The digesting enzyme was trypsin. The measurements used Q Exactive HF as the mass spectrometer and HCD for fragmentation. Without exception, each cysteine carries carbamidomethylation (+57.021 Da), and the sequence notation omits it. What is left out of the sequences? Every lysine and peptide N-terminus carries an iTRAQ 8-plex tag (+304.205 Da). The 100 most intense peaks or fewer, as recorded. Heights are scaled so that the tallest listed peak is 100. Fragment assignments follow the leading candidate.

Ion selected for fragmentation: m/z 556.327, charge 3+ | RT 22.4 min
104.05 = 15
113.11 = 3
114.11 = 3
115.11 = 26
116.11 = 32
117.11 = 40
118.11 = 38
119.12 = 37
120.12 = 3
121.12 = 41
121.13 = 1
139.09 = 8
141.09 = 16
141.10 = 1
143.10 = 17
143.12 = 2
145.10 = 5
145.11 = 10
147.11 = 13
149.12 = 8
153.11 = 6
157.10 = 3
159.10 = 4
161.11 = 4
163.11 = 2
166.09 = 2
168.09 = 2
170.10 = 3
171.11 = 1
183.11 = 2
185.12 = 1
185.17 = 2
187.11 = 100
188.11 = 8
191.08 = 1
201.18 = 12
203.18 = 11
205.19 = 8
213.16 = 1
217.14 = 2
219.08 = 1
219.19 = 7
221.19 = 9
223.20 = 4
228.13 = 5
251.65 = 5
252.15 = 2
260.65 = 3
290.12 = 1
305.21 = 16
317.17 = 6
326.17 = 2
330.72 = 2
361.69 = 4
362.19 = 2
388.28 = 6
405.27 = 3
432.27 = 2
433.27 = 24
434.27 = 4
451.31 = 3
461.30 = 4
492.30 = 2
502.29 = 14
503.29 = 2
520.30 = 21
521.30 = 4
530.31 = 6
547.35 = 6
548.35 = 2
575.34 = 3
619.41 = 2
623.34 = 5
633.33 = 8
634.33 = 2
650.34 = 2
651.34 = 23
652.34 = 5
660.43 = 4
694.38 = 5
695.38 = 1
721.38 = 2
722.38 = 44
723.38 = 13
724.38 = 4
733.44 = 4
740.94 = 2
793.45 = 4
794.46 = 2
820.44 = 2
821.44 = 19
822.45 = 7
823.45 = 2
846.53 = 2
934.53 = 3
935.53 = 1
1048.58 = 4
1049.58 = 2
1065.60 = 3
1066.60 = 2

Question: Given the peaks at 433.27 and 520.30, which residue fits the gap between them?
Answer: Peak-to-peak difference 87.03; matches serine (S), residue mass 87.03.

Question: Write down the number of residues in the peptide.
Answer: It contains 10 residues.

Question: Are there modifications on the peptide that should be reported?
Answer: No.

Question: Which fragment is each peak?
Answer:
ion	m/z
imm(M)	104.05
reporter	113.11
reporter	114.11
reporter	115.11
reporter	116.11
reporter	117.11
reporter	118.11
reporter	119.12
reporter	120.12
reporter	121.12
int AV-CO	143.12
int AV	171.11
int VI-CO	185.17
y2+	187.11
y2+ isotope	188.11
int SM-CO	191.08
int VI	213.16
int SM	219.08
int IN	228.13
int SMA	290.12
a1+	405.27
b1+	433.27
b1+ isotope	434.27
a2+	492.30
b2-H2O+	502.29
b2-H2O+ isotope	503.29
b2+	520.30
b2+ isotope	521.30
int NK	547.35
int NK isotope	548.35
y3+	619.41
a3+	623.34
b3-H2O+	633.33
b3-H2O+ isotope	634.33
b3+	651.34
b3+ isotope	652.34
int INK	660.43
a4+	694.38
a4+ isotope	695.38
b4+	722.38
b4+ isotope	723.38
b4+ 2nd isotope	724.38
y4+	733.44
b8++	740.94
a5+	793.45
a5+ isotope	794.46
b5+	821.44
b5+ isotope	822.45
b5+ 2nd isotope	823.45
y5+	846.53
b6+	934.53
b6+ isotope	935.53
b7+	1048.58
b7+ isotope	1049.58

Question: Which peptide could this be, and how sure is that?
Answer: QSMAVINKPA - 99%